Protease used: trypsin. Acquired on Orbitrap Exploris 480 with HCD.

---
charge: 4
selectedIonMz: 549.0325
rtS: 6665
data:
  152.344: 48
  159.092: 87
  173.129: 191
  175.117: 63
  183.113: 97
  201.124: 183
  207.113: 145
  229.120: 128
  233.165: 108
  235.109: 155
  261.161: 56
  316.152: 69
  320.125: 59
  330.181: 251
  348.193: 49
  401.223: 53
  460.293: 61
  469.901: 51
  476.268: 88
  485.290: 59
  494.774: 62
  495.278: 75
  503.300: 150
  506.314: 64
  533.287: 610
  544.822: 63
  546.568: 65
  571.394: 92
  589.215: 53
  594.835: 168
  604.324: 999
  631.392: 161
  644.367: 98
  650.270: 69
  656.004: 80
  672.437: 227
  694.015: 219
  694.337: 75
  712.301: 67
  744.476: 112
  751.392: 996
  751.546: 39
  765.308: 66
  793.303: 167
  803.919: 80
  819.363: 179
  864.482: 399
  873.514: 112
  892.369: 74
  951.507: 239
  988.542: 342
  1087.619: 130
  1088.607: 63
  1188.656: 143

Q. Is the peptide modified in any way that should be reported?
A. No, none to report.

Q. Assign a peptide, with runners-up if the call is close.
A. IDDDKDGFVTVDELKGWIK
Chance of being right: 99%
Competing matches: -

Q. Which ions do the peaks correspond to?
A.
503.300	y4
631.392	y5
744.476	y6
873.514	y7
988.542	y8
494.774	y8++
330.181	y8+++
1087.619	y9
1188.656	y10
594.835	y10++
644.367	y11++
803.919	y14++
694.015	y18+++
229.120	b2
485.290	y4-H2O
201.124	a2
316.152	a3
320.125	int DGF
159.092	immonium W
495.278	y8++ M+1
Another precursor seems to contribute: FSLFAGGMLR, charge 2, m/z 549.79; its peaks: y1 175.117, b2 235.109, b3 348.193, y4 476.268, y5 533.287, y6 604.324, y7 751.392, y9 951.507